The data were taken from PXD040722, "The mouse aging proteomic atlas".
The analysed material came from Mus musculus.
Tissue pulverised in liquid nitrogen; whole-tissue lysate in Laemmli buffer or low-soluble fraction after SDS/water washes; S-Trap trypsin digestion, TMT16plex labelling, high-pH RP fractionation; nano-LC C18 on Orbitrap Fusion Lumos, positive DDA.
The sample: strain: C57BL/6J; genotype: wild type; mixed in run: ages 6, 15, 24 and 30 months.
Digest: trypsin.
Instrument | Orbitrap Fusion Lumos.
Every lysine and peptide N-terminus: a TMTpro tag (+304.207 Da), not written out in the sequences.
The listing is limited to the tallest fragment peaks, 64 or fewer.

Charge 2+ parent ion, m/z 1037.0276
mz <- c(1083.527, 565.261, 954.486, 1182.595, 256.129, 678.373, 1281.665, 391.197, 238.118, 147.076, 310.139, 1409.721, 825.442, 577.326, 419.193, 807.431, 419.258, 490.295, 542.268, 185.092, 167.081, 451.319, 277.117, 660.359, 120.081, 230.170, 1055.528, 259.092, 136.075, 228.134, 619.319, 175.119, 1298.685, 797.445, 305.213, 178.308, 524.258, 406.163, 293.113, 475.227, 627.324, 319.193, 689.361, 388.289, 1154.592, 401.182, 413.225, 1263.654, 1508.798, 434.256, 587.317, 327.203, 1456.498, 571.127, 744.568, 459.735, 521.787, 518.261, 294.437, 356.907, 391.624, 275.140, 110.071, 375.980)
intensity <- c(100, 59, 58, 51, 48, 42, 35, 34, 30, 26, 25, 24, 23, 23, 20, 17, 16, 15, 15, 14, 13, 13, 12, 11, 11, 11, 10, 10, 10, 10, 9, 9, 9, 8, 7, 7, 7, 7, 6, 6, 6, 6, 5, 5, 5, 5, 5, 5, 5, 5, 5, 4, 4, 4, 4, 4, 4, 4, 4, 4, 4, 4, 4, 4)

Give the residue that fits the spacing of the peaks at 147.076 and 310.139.
The residue matching the gap of 163.063 is tyrosine (Y), residue mass 163.063.

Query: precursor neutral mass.
First m/z − 1.00728, then × 2: 2072.041 Da.

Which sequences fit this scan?
NASTFEEVVQVPSAYQ
Confidence: 0.99

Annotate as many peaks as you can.
| m/z | ion |
|---|---|
| 120.08 | immonium F |
| 136.08 | immonium Y |
| 147.08 | y(1) |
| 167.08 | int(PS-H2O) |
| 185.09 | int(PS) |
| 228.13 | int(VQ) |
| 238.12 | int(PSA-H2O) |
| 256.13 | int(PSA) |
| 259.09 | int(EE) |
| 277.12 | int(FE) |
| 293.11 | y(2)-NH3 |
| 305.21 | tag ion |
| 310.14 | y(2) |
| 327.20 | int(VVQ) |
| 406.16 | int(FEE) |
| 419.19 | int(PSAY) |
| 419.26 | b(1) |
| 490.30 | b(2) |
| 565.26 | y(5) |
| 577.33 | b(3) |
| 660.36 | b(4)-H2O |
| 678.37 | b(4) |
| 797.45 | a(5) |
| 807.43 | b(5)-H2O |
| 825.44 | b(5) |
| 954.49 | b(6) |
| 1055.53 | a(7) |
| 1083.53 | b(7) |
| 1182.60 | b(8) |
| 1263.65 | b(9)-H2O |
| 1281.67 | b(9) |
| 1409.72 | b(10) |
| 1508.80 | b(11) |

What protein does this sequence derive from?
Src substrate cortactin (Cttn, Q60598), residues 320 to 335.